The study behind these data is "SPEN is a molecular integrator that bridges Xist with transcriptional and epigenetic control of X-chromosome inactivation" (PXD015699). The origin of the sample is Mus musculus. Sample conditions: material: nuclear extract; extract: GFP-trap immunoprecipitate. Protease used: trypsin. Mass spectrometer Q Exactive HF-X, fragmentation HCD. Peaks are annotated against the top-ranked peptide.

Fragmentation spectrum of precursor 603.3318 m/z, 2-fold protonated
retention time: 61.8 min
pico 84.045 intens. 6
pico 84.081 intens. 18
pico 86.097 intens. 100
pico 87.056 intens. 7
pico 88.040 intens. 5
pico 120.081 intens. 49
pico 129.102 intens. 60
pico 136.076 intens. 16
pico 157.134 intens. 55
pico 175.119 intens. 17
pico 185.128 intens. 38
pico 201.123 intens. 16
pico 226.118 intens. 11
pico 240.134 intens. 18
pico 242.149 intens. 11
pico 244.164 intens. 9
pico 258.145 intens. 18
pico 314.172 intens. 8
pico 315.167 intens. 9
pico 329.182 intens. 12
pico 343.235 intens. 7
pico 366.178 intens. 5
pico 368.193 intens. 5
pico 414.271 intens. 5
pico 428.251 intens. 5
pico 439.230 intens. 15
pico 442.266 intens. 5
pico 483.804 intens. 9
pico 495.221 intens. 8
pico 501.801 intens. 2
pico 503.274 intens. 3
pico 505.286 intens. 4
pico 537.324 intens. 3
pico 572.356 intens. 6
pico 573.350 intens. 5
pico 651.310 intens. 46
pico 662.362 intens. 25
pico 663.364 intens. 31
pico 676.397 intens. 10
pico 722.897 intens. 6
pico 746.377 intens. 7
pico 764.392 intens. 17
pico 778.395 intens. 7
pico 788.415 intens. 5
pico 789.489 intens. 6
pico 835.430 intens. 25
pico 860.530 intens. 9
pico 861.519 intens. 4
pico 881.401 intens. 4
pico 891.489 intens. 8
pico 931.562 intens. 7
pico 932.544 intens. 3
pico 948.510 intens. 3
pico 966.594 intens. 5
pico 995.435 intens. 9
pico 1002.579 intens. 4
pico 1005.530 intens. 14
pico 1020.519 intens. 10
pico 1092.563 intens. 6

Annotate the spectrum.
imm(L/I): 86.097
y5: 651.310
y7: 835.430
b3: 258.145
b3-H2O: 240.134
y6: 764.392
y1: 175.119
b2: 201.123
imm(Y): 136.076
y3: 439.230
y9: 1005.530
int(SGLA): 329.182
int(GLA): 242.149
y6-H2O: 746.377
y10: 1092.563
imm(D): 88.040
b5: 442.266
a5: 414.271
y9++: 503.274
y8: 948.510

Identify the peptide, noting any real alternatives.
LSGLALPDYTR, very strong

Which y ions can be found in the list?
y1, y3, y5, y6, y7, y8, y9 and y10.

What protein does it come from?
Histone-lysine N-methyltransferase, H3 lysine-79 specific (Dot1l, H9LAN6), residues 761 to 771; the same sequence is also encoded elsewhere (other genes: 1).

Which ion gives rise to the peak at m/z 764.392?
m/z 764.392 is due to y6, that is, the last 6 residues (LPDYTR), charge 1+.